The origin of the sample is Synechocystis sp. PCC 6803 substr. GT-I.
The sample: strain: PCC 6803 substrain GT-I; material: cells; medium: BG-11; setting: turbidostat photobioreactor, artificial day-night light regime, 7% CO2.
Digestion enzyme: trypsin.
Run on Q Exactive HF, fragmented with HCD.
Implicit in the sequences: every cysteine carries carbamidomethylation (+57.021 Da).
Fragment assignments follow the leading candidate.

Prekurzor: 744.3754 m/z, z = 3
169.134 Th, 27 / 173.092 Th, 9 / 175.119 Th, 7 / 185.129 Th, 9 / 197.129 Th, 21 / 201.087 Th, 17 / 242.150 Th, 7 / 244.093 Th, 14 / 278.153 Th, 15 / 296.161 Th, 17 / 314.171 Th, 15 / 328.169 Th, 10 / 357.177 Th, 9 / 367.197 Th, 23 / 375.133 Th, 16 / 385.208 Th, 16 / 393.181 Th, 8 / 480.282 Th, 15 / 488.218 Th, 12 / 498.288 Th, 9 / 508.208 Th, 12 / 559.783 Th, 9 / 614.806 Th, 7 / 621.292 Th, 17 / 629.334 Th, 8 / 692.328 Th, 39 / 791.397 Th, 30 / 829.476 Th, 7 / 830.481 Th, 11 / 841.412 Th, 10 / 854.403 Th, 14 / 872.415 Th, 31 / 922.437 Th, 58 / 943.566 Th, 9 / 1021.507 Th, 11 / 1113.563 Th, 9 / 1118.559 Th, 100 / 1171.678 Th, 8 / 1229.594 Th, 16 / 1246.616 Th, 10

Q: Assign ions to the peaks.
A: 278.153 y2 +MK, 393.181 y3 +D, 508.208 y4 +D, 621.292 y5 +L, 692.328 y6 +A, 791.397 y7 +V, 922.437 y8 +M, 1021.507 y9 +V, 1118.559 y10 +P, 559.783 y10++, 1246.616 y11 +Q, 201.087 b2 +EA, 314.171 b3 +L, 385.208 b4 +A, 498.288 b5 +L, 629.334 b6 +M, 872.415 b8 +NE, 1113.563 b10 +IQ, 1229.594 y11-NH3, 614.806 y11-H2O++, 296.161 b3-H2O, 367.197 b4-H2O, 480.282 b5-H2O, 854.403 b8-H2O, 173.092 a2, 169.134 int(PV-CO), 185.129 int(AL), 197.129 int(PV), 242.150 int(IQ), 244.093 int(NE), 328.169 int(PVM), 357.177 int(NEI), 375.133 int(MNE), 488.218 int(LMNE)

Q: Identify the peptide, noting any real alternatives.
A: EALALMNEIQPVMVALDDMK (confident)

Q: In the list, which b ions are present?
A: b2, b3, b4, b5, b6, b8 and b10.

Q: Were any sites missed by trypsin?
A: No, none.